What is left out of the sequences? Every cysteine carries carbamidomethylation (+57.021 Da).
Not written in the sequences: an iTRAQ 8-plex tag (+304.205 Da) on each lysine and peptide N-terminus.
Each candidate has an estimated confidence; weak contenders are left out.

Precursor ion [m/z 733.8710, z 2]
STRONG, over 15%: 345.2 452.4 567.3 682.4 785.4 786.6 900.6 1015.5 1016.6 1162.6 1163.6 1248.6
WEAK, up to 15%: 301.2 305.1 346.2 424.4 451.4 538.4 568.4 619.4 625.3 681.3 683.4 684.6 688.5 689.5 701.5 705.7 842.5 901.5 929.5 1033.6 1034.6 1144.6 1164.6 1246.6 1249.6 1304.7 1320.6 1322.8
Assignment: FDDCSSK
Match confidence: firm
Chemical formula: C48[13C]14H99N15[15N]2O21S; Error: -4.0 ppm; Matched intensity: 46%; Protein match: Probable ATP-dependent RNA helicase DHX40 (Dhx40, Q5XI69); Residues the ladder does not order: none
Peak annotations: 451.4 [y1], 538.4 [y2], 625.3 [y3], 785.4 [y4], 900.6 [y5], 1015.5 [y6], 452.4 [b1], 567.3 [b2], 682.4 [b3], 842.5 [b4], 929.5 [b5], 424.4 [a1], 568.4 [b2 M+1], 683.4 [b3 M+1], 786.6 [y4 M+1], 901.5 [y5 M+1]

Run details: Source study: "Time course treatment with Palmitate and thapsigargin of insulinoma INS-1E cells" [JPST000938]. Taxon: Rattus rattus. Proteolysis: trypsin. Acquisition: CID on LTQ Orbitrap Velos. Fragment tolerance: 0.5 m/z.